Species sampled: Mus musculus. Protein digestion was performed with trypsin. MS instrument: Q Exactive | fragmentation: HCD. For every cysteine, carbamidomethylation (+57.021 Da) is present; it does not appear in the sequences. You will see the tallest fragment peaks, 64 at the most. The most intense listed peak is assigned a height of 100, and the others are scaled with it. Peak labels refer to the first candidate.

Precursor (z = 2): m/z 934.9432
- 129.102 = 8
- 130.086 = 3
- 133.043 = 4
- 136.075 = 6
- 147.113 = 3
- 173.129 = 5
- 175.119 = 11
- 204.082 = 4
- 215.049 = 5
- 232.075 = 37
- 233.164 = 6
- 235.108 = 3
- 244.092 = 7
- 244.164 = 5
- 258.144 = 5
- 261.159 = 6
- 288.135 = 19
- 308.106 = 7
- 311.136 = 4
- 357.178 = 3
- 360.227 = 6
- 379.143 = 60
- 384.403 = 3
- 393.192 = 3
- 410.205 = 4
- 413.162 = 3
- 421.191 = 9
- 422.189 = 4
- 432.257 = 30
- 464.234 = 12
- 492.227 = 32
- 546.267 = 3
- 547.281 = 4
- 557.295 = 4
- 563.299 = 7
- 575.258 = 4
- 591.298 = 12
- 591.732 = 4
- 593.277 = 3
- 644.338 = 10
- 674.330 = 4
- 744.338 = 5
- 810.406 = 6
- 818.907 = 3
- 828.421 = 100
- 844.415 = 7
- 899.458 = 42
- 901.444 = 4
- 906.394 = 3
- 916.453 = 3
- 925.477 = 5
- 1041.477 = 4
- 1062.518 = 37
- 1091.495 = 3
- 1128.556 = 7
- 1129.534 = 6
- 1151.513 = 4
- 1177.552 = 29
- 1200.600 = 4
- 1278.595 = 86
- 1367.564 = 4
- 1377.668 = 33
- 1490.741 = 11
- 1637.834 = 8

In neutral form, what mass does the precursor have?
It is 1867.872 Da, since (m/z − 1.00728) × 2 gives that value.

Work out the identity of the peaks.
175.119	y1+ +R
432.257	y4+ +GSI
547.281	y5+ +D
644.338	y6+ +P
828.421	y8+ +PS
899.458	y9+ +A
1062.518	y10+ +Y
1177.552	y11+ +D
1278.595	y12+ +T
1377.668	y13+ +V
1490.741	y14+ +L
1637.834	y15+ +F
232.075	b2+ +AC
379.143	b3+ +F
492.227	b4+ +L
591.298	b5+ +V
1041.477	b9+
810.406	y8-H2O+
674.330	b6-H2O+
204.082	a2+
464.234	a4+
563.299	a5+
233.164	internal FL-CO
235.108	internal YA
258.144	internal GSI
261.159	internal FL
308.106	internal CF
360.227	internal FLV
421.191	internal CFL
133.043	Imm-C(cam)
136.075	Imm-Y

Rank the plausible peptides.
ACFLVTDYAPSPDGSIR
Confidence in the match: confident, 99%
Not ruled out: none close

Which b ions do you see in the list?
b2, b3, b4, b5 and b9.

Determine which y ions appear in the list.
y1, y4, y5, y6, y8, y9, y10, y11, y12, y13, y14 and y15.

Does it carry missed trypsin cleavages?
No missed cleavages.